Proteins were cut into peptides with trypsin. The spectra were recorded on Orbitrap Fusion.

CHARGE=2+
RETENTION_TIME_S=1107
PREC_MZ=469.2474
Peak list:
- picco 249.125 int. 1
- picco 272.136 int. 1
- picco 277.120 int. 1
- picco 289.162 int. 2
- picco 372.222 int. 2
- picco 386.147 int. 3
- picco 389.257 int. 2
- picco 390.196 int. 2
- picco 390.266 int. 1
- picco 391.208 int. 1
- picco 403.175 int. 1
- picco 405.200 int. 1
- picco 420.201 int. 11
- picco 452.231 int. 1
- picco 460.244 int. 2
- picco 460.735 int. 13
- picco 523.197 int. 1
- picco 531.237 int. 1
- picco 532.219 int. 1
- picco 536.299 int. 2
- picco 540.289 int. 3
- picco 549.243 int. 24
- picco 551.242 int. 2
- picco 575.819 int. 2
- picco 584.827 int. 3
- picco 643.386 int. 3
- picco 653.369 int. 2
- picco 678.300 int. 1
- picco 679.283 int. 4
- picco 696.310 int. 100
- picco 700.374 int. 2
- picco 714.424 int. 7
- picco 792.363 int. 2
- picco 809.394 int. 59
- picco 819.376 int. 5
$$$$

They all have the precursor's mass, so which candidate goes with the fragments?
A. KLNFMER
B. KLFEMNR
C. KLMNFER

The answer is B, KLFEMNR.

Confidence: 0.99
Marked peaks:
- y(2)-NH3, 272.136
- y(2), 289.162
- b(3)-NH3, 372.222
- b(3), 389.257
- y(3)-NH3, 403.175
- y(6) 2+, 405.200
- y(3), 420.201
- parent-H2O 2+, 460.244
- parent-NH3 2+, 460.735
- y(4)-H2O, 531.237
- y(4)-NH3, 532.219
- y(4), 549.243
- y(5)-H2O, 678.300
- y(5)-NH3, 679.283
- y(5), 696.310
- y(6)-NH3, 792.363
- y(6), 809.394